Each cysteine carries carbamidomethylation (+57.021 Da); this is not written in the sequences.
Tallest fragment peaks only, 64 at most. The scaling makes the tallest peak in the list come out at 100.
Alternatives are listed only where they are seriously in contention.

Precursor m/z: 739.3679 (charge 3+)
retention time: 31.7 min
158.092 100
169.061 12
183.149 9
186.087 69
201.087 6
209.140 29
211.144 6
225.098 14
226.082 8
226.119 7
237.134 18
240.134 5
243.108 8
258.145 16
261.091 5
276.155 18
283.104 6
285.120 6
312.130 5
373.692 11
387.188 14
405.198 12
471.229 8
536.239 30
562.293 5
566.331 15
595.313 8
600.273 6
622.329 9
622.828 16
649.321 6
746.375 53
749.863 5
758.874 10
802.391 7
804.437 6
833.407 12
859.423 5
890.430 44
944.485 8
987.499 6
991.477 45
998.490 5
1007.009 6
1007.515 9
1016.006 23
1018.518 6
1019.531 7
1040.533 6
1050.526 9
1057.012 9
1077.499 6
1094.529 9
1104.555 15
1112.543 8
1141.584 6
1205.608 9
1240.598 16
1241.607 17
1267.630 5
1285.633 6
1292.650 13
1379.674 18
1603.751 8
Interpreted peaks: 158.092 [a2]; 169.061 [b2-NH3]; 183.149 [int(PI-CO)]; 186.087 [b2]; 211.144 [int(PI)]; 225.098 [b3-H2O]; 226.082 [b3-NH3]; 243.108 [b3]; 258.145 [y2-H2O]; 261.091 [int(ME)]; 276.155 [y2]; 312.130 [b4-H2O]; 373.692 [y6^2+]; 387.188 [y3-H2O]; 405.198 [y3]; 471.229 [int(PIME)]; 536.239 [y4]; 595.313 [b7-H2O]; 600.273 [int(PIMEE)]; 649.321 [y5]; 746.375 [y6]; 749.863 [y14-H2O^2+]; 758.874 [y14^2+]; 802.391 [y15^2+]; 833.407 [y7]; 890.430 [y8]; 987.499 [y19^2+]; 991.477 [y9]; 1007.009 [y20-H2O^2+]; 1007.515 [y20-H2O^2+ M+1]; 1016.006 [y20^2+]; 1094.529 [b12-H2O]; 1104.555 [y10]; 1112.543 [b12]; 1205.608 [y11]; 1292.650 [y12]; 1379.674 [y13]; 1603.751 [y15]
Best hit: NAGSGLLSHSSTLTGSPIMEEK (almost certain)
Chemical formula: C92H154N26O35S | Mass error: +1.3 ppm | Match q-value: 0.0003 | Neutral mass: 2215.082 Da | Peptide ends: one end was not made by the enzyme | Order not fixed by the main ion series: N1-A2, S4-L7, E21-K22

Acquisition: The biological source of the sample is Homo sapiens. The sample: strain: HEK293T; material: cells; genotype: overexpression of GFP-USF2; treatment: GFP-Trap pull-down (bait GFP-USF2); extract: GFP-Trap eluate. Cleaved with trypsin. Setup: Orbitrap Exploris 240, HCD.